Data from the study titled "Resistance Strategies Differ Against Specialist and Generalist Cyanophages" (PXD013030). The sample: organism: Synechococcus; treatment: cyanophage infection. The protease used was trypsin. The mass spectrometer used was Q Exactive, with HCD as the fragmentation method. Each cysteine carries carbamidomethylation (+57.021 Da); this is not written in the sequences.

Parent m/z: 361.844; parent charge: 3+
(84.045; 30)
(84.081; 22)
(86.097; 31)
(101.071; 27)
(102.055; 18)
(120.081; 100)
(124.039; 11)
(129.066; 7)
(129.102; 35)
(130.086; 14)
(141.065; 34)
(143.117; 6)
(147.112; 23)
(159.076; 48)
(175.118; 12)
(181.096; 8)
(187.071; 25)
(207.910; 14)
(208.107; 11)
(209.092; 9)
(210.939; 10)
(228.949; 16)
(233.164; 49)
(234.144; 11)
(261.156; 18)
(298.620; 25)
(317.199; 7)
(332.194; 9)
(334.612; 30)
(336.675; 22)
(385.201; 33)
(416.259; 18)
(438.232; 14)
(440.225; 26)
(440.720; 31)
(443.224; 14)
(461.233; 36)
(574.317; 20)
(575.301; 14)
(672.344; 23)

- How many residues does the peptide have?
  10 residues long.

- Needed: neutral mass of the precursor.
  The m/z less the proton mass (1.00728), all multiplied by 3, is 1082.510 Da.

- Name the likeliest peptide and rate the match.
  GEQPPHGFSK
Posterior probability: 99%
Other possibilities: n/a

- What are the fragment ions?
  immonium F	120.081
a2	159.076
y1-H2O	129.102
y7 2+	385.201
y8-NH3 2+	440.720
immonium E-H2O	84.045
immonium Q	101.071
y8-H2O 2+	440.225
b2	187.071
y6	672.344
y1	147.112
y6 2+	336.675
immonium K-NH3	84.081
immonium E	102.055
y1-NH3	130.086
y4	438.232
y2	234.144

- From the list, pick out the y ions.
  y1, y2, y4, y6 and y7.

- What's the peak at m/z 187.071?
  m/z 187.071 represents b2, namely the first 2 residues (GE), charge 1+.

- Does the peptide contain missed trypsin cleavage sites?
  No, none.